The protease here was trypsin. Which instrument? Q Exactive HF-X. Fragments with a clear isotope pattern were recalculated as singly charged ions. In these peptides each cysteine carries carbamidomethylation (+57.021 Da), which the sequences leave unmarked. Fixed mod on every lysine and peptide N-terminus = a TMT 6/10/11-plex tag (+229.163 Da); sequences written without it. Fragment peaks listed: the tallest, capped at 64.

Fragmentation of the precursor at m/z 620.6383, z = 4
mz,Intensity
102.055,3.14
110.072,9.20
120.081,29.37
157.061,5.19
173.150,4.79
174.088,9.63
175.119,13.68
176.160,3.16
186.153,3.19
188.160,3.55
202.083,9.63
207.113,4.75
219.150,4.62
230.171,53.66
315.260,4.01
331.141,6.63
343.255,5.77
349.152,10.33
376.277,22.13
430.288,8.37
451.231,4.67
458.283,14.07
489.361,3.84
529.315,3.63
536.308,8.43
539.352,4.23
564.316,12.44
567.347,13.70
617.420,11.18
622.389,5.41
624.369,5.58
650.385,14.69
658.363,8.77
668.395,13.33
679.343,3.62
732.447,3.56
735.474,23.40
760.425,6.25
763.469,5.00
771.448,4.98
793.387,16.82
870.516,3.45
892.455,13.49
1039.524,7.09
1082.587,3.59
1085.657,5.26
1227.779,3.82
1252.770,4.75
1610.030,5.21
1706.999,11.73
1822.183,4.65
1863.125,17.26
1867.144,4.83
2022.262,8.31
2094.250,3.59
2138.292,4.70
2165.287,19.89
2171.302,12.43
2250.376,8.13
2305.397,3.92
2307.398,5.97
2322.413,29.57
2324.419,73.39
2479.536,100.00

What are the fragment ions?
376.277 → y1
489.361 → y2
617.420 → y3
732.447 → y4
1252.770 → y6
1610.030 → y7
1822.183 → y9
2022.262 → y11
343.255 → b1
458.283 → b2
529.315 → b3
658.363 → b4
771.448 → b5
870.516 → b6
1227.779 → b7
1863.125 → b10
315.260 → a1
430.288 → a2
2479.536 → p
102.055 → E immonium
230.171 → cleaved tag

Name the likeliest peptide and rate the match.
LDAELVKYKDQIK [99%]

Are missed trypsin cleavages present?
2 found, after K7 and K9.

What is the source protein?
Charged multivesicular body protein 5 (CHMP5, Q9NZZ3), residues 38 to 50.